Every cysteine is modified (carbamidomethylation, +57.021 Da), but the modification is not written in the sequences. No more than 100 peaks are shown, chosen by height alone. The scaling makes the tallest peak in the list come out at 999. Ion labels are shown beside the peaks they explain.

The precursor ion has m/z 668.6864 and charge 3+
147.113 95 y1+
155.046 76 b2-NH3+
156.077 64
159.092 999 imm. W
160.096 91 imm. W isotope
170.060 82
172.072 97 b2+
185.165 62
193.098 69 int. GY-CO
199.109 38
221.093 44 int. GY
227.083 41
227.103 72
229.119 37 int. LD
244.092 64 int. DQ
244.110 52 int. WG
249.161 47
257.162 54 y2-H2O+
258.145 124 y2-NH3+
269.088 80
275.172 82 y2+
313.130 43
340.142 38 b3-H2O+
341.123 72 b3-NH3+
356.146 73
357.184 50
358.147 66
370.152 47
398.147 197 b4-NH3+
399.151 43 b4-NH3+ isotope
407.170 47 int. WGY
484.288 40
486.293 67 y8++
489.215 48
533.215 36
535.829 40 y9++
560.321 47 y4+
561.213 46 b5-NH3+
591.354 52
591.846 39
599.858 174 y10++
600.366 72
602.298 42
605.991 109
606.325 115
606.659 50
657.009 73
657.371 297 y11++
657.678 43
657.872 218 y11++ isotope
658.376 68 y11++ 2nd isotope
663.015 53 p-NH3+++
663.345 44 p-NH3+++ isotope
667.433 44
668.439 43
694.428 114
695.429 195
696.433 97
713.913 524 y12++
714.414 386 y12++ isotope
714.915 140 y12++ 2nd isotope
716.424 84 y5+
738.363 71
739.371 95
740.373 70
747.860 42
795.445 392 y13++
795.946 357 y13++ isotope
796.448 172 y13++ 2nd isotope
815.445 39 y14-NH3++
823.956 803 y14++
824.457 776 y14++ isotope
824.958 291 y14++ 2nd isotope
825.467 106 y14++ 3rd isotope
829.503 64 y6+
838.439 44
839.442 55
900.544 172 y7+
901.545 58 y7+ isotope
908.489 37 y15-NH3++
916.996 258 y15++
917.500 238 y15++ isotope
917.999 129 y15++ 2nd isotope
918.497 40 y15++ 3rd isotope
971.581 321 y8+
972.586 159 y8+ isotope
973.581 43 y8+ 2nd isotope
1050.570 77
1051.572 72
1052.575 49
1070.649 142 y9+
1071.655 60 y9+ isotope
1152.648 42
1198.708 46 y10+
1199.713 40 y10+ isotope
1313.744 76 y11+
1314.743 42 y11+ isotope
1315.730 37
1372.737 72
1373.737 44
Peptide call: GNWGYLDQVAALRWVQK, 99%
Modifications: none; Calculated monoisotopic mass: 2003.0377 Da; Mass error: -0.2 ppm; Matched intensity: 77%; Cleavages seen: 14 of 16; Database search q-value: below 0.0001; Taxon: Mus musculus; Observed mass: 2003.037 Da; Residues the ladder does not order: G1-N2, W14-V15

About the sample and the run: The material is from Mus musculus. Sample details: material: primary hepatocytes; genotype: liver-specific Cluh knockout. For digestion, trypsin was used. Mass spectrometer Q Exactive, fragmentation HCD.